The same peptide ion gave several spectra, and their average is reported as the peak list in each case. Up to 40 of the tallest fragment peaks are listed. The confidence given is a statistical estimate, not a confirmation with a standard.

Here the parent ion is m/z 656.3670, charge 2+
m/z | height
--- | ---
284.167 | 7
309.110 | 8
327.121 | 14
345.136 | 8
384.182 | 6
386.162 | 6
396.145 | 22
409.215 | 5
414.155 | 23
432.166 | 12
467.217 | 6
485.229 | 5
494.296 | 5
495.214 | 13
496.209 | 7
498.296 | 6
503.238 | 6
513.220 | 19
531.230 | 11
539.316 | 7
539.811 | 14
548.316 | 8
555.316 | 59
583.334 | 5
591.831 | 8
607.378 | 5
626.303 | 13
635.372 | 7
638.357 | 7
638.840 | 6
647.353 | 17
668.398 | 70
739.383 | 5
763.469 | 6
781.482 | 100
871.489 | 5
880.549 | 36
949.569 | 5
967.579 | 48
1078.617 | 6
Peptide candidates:
  ESQSVILGTLHK - 99%
Mods: none; Elemental formula: C57H98N16O19; Matched intensity: 82%; Cleavages seen: 9 of 11; Order taken from the database: T9-L10, H11-K12
Explained peaks:
y(2) 284.167
b(3)-18 327.121
b(3) 345.136
internal-GTLH 409.215
b(4)-18 414.155
b(4) 432.166
y(4) 498.296
a(5) 503.238
b(5)-18 513.220
b(5) 531.230
y(10)-18(2+) 539.316
y(10)-17(2+) 539.811
y(10)(2+) 548.316
y(5) 555.316
y(11)(2+) 591.831
b(6)-18 626.303
parent-18(2+) 647.353
y(6) 668.398
b(7)-18 739.383
y(7)-18 763.469
y(7) 781.482
y(8) 880.549
y(9)-18 949.569
y(9) 967.579
y(10)-17 1078.617

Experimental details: Sampled organism(s): Zea mays. Precursors were fragmented using CID.